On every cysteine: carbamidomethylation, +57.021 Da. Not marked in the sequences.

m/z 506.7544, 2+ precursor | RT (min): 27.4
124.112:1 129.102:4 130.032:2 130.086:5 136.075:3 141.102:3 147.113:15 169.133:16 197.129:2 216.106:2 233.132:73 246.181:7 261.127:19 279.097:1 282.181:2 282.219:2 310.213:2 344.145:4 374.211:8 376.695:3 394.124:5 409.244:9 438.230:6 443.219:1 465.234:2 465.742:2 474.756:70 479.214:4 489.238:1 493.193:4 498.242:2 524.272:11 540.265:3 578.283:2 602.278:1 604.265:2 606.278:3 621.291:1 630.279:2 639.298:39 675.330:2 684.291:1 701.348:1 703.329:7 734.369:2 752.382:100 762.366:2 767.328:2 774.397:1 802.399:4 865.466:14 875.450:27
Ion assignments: 129.102 -> y1-H2O, 130.086 -> y1-NH3, 136.075 -> Y immonium, 147.113 -> y1, 197.129 -> b2-CH4SO, 233.132 -> a2, 246.181 -> y2, 261.127 -> b2, 279.097 -> internal DY, 310.213 -> b3-CH4SO, 344.145 -> internal IDD, 374.211 -> b3, 376.695 -> y6²⁺, 394.124 -> internal DDY, 409.244 -> y3, 474.756 -> p-CH4SO²⁺, 489.238 -> b4, 493.193 -> internal DDYV, 498.242 -> p-NH3²⁺, 524.272 -> y4, 540.265 -> b5-CH4SO, 604.265 -> b5, 621.291 -> y5-H2O, 639.298 -> y5, 703.329 -> b6-CH4SO, 734.369 -> y6-H2O, 752.382 -> y6, 767.328 -> b6, 802.399 -> b7-CH4SO, 865.466 -> y7
Best hit: M[Oxidation]IIDDYVK (firm)
Molecular formula: C45H73N9O15S | Theoretical neutral mass: 1011.4947 Da | Bonds covered: 7 of 7 | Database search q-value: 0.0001 | Species: Ferrimicrobium acidiphilum | Precursor neutral mass: 1011.494 Da

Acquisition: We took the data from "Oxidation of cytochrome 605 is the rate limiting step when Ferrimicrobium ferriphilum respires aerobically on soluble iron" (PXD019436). Sample organism: Ferrimicrobium acidiphilum DSM 19497. Recorded for this sample: strain: DSM 19497; material: cells. Digest: trypsin. Instrument: Orbitrap Fusion; fragmentation: HCD.